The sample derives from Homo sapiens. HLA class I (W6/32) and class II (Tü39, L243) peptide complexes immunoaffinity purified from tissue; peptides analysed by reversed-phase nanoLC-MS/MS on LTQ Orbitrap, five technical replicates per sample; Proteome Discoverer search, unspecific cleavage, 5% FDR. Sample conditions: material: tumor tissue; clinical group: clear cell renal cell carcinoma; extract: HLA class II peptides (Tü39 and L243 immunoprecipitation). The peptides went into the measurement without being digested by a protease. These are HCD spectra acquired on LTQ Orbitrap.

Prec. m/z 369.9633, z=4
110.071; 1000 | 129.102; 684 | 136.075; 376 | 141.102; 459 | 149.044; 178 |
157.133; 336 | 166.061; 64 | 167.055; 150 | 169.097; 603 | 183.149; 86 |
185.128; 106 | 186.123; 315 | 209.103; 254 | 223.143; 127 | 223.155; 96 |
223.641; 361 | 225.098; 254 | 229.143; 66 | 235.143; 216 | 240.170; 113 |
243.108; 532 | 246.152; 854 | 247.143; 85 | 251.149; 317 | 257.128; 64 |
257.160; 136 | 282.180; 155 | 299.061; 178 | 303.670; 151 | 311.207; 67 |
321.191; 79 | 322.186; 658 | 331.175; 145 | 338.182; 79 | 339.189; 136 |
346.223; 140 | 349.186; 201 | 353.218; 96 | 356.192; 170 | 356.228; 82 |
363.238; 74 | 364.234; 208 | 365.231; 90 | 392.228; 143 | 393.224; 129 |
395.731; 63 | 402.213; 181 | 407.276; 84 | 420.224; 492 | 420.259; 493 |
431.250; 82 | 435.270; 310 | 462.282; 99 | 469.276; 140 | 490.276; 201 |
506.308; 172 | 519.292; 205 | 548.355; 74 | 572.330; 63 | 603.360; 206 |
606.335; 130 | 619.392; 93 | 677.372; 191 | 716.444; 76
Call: AGKYVPAIAHLIHS
P(correct): 0.99
Mods: none
Molecular formula: C69H109N19O17
Precursor error: -0.5 ppm
Bonds covered: 10 of 13
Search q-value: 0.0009
Organism: Homo sapiens
Measured neutral mass: 1475.824 Da
Residues the ladder does not order: A1-K3, H13-S14
Ion assignments:
243.11: y2
356.19: y3
469.28: y4
235.14: y4^2
606.34: y5
303.67: y5^2
677.37: y6
339.19: y6^2
395.73: y7^2
431.25: y8^2
257.16: b3
420.22: b4
519.29: b5
225.10: y2-H2O
338.18: y3-H2O
402.21: b4-H2O
392.23: a4
282.18: int(PAI)
322.19: int(IAH)
349.19: int(GKY)
353.22: int(PAIA)
364.23: int(HLI)
393.22: int(AIAH)
435.27: int(IAHL)
490.28: int(PAIAH)
603.36: int(PAIAHL)
110.07: Imm-H
136.08: Imm-Y